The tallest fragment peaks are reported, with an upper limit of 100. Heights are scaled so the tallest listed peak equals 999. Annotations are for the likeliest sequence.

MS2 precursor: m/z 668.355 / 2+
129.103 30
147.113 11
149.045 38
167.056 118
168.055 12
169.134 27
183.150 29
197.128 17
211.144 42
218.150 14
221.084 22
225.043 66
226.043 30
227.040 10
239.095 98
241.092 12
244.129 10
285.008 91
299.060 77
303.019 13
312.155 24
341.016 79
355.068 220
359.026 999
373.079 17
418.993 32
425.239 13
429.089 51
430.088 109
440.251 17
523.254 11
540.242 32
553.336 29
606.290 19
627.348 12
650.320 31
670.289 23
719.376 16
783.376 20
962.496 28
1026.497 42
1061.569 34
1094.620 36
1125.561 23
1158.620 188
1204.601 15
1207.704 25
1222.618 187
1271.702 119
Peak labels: y1 (147.11) | y2 (218.15) | y5 (523.25) | y6 (670.29) | y7 (783.38) | y9 (1026.50) | y10 (1125.56) | y11 (1222.62) | b2 (211.14) | b4 (425.24) | b5 (553.34) | y1-H2O (129.10) | y6-CH4SO (606.29) | y7-CH4SO (719.38) | y9-CH4SO (962.50) | y10-CH4SO (1061.57) | y11-CH4SO (1158.62) | y11-H2O (1204.60) | a2 (183.15)
Hits:
- IPVDKIM[Oxidation]ASM[Oxidation]AK (very likely)
PTMs: oxidation on M7 and oxidation on M10
Calculated mass: 1334.6938 Da
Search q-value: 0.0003
Taxon: Nitrososphaera viennensis
Order taken from the database: A8-M10

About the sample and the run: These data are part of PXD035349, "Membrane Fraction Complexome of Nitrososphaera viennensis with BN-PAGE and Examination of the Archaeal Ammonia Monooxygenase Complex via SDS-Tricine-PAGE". Organism(s): Nitrososphaera viennensis EN76. Experimental condition: strain: EN76; material: membrane fraction; medium: freshwater medium with ammonium chloride and pyruvate; setting: continuous bioreactor culture; extract: n-dodecyl-beta-D-maltoside solubilised membrane proteins, gel bands. Digestion was done with trypsin. Acquisition was done on Q Exactive HF. Fragment m/z values are singly charged equivalents where a charge could be assigned, and as recorded otherwise.